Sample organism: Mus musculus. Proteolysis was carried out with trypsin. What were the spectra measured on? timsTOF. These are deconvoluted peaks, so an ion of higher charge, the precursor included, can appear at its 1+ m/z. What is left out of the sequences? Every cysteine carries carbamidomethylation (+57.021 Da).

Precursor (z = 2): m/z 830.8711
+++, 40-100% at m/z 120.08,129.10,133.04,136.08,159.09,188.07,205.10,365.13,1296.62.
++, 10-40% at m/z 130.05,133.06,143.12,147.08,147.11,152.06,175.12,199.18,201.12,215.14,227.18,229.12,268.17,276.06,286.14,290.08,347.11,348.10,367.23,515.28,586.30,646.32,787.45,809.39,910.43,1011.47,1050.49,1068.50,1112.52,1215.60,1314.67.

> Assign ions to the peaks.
{"205.10": "y1+", "365.13": "y2+", "515.28": "b5+", "646.32": "b6+", "809.39": "b7+", "910.43": "b8+", "1068.50": "b10+", "1296.62": "b12+", "347.11": "y2-H2O+", "1050.49": "b10-H2O+", "133.04": "immonium C(cam)", "136.08": "immonium Y", "159.09": "immonium W"}

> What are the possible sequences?
KGTDIMYTGTLDCW
Assignment confidence: 99%